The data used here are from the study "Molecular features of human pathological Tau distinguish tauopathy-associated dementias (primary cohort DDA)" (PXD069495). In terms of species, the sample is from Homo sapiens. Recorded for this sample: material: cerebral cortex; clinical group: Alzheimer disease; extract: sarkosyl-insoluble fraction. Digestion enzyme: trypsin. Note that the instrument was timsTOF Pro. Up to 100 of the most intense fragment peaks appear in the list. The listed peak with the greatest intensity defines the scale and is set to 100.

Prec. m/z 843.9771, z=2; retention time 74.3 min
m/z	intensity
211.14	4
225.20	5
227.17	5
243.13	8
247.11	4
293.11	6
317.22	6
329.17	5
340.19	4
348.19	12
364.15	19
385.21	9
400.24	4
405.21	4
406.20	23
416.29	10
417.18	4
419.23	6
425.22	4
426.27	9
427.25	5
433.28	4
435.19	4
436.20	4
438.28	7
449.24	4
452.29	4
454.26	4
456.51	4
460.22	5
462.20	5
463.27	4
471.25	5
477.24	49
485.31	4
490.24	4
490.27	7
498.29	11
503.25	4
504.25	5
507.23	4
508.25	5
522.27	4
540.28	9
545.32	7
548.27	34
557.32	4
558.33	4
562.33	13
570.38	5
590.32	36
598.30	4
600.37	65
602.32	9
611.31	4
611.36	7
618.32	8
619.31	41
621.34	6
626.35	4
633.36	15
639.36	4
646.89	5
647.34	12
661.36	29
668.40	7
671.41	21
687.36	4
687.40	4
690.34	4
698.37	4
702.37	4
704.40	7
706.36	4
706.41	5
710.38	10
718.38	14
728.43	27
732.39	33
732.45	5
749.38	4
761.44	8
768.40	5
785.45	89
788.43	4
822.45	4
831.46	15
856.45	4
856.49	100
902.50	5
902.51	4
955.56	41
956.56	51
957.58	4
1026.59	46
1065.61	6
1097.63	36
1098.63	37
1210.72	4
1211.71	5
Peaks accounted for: 317.22: y3; 416.29: y4; 600.37: y6; 671.41: y7; 728.43: y8; 785.45: y9; 856.49: y10; 955.56: y11; 1026.59: y12; 1097.63: y13; 1210.72: y14; 243.13: b2; 406.20: b3; 477.24: b4; 590.32: b5; 661.36: b6; 732.39: b7; 831.46: b8; 902.50: b9; 485.31: y5-H2O; 562.33: a5; 633.36: a6; 704.40: a7; 293.11: int EY; 348.19: int YAL; 364.15: int EYA; 454.26: int PSVGI; 1098.63: y13 isotope
Candidate: IEYALAAVAGGAPSVGIK
How sure: firm, 99%
Molecular formula: C77H127N19O23; Mass error: +2.6 ppm; Intensity explained: 61%; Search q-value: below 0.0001; Source protein: Proteasome subunit alpha type-2 (PSMA2, P25787); Protein positions: 22-39; Residues whose order the peaks leave open: I1-E2, P13-S14, G16-K18